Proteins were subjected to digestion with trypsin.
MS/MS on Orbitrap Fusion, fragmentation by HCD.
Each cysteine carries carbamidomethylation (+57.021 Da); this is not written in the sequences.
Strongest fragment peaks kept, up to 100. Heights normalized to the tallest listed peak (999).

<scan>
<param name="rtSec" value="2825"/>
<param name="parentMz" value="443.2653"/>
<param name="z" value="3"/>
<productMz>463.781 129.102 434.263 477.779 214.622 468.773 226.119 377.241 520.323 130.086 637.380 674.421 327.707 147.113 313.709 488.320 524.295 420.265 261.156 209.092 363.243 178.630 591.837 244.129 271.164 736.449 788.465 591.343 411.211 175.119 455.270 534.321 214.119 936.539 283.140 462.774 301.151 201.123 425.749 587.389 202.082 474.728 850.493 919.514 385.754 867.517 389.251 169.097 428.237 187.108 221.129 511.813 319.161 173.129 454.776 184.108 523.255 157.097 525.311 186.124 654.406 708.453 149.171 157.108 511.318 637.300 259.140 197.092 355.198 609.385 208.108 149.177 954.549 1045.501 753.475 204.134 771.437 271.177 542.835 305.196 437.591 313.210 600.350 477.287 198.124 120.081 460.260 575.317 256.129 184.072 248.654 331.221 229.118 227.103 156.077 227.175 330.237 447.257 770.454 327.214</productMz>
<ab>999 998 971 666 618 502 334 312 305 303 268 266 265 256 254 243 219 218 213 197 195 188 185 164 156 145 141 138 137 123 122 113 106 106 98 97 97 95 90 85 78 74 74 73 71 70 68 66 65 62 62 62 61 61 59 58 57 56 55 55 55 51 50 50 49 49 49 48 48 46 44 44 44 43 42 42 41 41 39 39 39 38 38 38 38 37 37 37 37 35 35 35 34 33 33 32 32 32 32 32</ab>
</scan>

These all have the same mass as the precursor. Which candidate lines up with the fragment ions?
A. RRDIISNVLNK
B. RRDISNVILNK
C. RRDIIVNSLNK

Best fit: C
Matching b and y ions: 13 for A, 11 for B and 18 for C.

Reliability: high
Peak annotations: 147.11 -> y1, 261.16 -> y2, 575.32 -> y5, 313.21 -> b2, 157.11 -> b2++, 428.24 -> b3, 214.62 -> b3++, 271.16 -> b4++, 654.41 -> b5, 327.71 -> b5++, 753.48 -> b6, 377.24 -> b6++, 867.52 -> b7, 434.26 -> b7++, 954.55 -> b8, 477.78 -> b8++, 534.32 -> b9++, 591.34 -> b10++, 129.10 -> y1-H2O, 130.09 -> y1-NH3, 244.13 -> y2-NH3, 411.21 -> b3-NH3, 524.30 -> b4-NH3, 637.38 -> b5-NH3, 736.45 -> b6-NH3, 850.49 -> b7-NH3, 425.75 -> b7-NH3++, 936.54 -> b8-H2O, 468.77 -> b8-H2O++, 525.31 -> b9-H2O++, 437.59 -> p-NH3+++, 173.13 -> internal-SL-CO, 184.07 -> internal-NS-H2O, 186.12 -> internal-VN-CO, 201.12 -> internal-SL, 202.08 -> internal-NS, 214.12 -> internal-VN, 227.18 -> internal-II, 229.12 -> internal-DI, 283.14 -> internal-VNS-H2O, 301.15 -> internal-VNS